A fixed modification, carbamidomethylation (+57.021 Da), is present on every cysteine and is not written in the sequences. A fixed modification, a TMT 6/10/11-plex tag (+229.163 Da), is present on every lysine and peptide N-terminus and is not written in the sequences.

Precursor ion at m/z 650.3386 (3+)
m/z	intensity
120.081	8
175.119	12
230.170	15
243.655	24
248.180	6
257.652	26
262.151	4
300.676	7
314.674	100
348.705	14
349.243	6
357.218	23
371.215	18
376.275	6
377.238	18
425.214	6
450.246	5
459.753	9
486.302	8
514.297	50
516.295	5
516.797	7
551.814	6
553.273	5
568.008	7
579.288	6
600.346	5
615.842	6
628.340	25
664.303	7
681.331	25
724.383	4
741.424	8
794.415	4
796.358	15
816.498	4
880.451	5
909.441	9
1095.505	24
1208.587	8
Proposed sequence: FHNLLGEIDQQYSR
Match probability: 0.99
Elemental formula: C84[13C]4H134N23[15N]O26; Theoretical neutral mass: 1948.0006 Da; Matched intensity: 73%; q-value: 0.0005; Protein's organism: Homo sapiens; Measured neutral mass: 1947.994 Da; Cleavage: one end was not made by the enzyme
Annotated peaks: imm(F) = 120.081, y1 = 175.119, intact tag = 230.170, b2²⁺ = 257.652, y2 = 262.151, b3²⁺ = 314.674, a1 = 349.243, b4²⁺ = 371.215, b1 = 377.238, y3 = 425.214, a2 = 486.302, b2 = 514.297, y4 = 553.273, a3 = 600.346, b3 = 628.340, y5-NH3 = 664.303, y5 = 681.331, b4 = 741.424, y6 = 796.358, y7 = 909.441, y9 = 1095.505, y10 = 1208.587

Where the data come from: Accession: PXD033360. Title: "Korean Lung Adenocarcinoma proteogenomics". Derived from Homo sapiens. Recorded for this sample: material: lung tissue; clinical group: never-smoker lung adenocarcinoma without EGFR or ALK alteration; extract: tryptic peptides, high-pH reversed-phase fraction, global proteome; fraction: 11. The digestion used trypsin. Instrument: Q Exactive; fragmentation: HCD.